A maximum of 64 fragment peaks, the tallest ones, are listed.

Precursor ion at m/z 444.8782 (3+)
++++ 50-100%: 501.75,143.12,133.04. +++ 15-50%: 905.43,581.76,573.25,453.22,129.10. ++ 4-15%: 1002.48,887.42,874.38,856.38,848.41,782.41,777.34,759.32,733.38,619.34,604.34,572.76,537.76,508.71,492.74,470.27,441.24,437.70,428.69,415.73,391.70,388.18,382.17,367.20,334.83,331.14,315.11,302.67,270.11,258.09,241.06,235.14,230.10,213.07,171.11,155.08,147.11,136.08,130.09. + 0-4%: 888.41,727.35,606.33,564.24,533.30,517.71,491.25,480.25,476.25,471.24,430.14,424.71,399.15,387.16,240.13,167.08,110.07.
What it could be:
  GIC[Carbamidomethyl]PGDEARTEK, confident
Modified residues: carbamidomethylation on C3
Calculated mass: 1331.6140 Da
Error: -0.9 ppm
Share of listed intensity explained: 78%
Backbone bonds with an ion: 8 of 11
Observed mass: 1331.613 Da
Order not shown by the fragments: G1-I2, R9-E11
Assigned peaks:
m/z 129.10: y(1)-18
m/z 130.09: y(1)-17
m/z 133.04: Imm-C(cam)
m/z 143.12: a(2)
m/z 147.11: y(1)
m/z 155.08: internal PG
m/z 171.11: b(2)
m/z 230.10: internal C[Carbamidomethyl]P-28
m/z 258.09: internal C[Carbamidomethyl]P
m/z 270.11: internal PGD
m/z 302.67: y(5)(2+)
m/z 315.11: internal C[Carbamidomethyl]PG
m/z 331.14: b(3)
m/z 334.83: y(9)(3+)
m/z 367.20: y(6)(2+)
m/z 388.18: y(10)(3+)
m/z 399.15: internal PGDE
m/z 424.71: y(7)(2+)
m/z 430.14: internal C[Carbamidomethyl]PGD
m/z 453.22: y(8)(2+)
m/z 492.74: y(9)-18(2+)
m/z 501.75: y(9)(2+)
m/z 533.30: y(4)
m/z 572.76: y(10)-18(2+)
m/z 573.25: y(10)-17(2+)
m/z 581.76: y(10)(2+)
m/z 604.34: y(5)
m/z 733.38: y(6)
m/z 848.41: y(7)
m/z 887.42: y(8)-18
m/z 888.41: y(8)-17
m/z 905.43: y(8)
m/z 1002.48: y(9)

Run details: Sample conditions: run type: standard. MS/MS fragmentation: HCD. The peptides are synthetic standards.